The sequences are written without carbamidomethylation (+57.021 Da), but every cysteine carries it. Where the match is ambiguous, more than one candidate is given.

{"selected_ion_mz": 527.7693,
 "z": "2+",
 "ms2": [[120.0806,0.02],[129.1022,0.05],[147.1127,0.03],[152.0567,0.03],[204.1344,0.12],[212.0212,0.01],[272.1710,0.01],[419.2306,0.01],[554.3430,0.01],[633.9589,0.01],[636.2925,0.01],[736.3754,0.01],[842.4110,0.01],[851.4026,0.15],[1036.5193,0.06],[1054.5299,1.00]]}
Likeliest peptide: VGFRFEDGK
ID confidence: high, 90%
Formula: C48H71N13O14
Calculated monoisotopic mass: 1053.5243 Da
Intensity explained: 89%
Bonds covered: 3 of 8
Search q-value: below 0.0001
Source protein: Large ribosomal subunit protein uL24 (rplX, P60625)
Protein positions: 83-91
Taxon: Escherichia coli
Ions assigned: 120.0806 is imm F, 129.1022 is a2, 147.1127 is y1, 204.1344 is y2, 736.3754 is b6, 851.4026 is b7, 1054.5299 is precursor

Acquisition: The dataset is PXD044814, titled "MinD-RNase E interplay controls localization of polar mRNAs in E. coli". This sample is of Escherichia coli origin. Digestion was done with trypsin. Which instrument? Q Exactive Plus. Charge deconvolution was applied to those fragments whose charge was readable.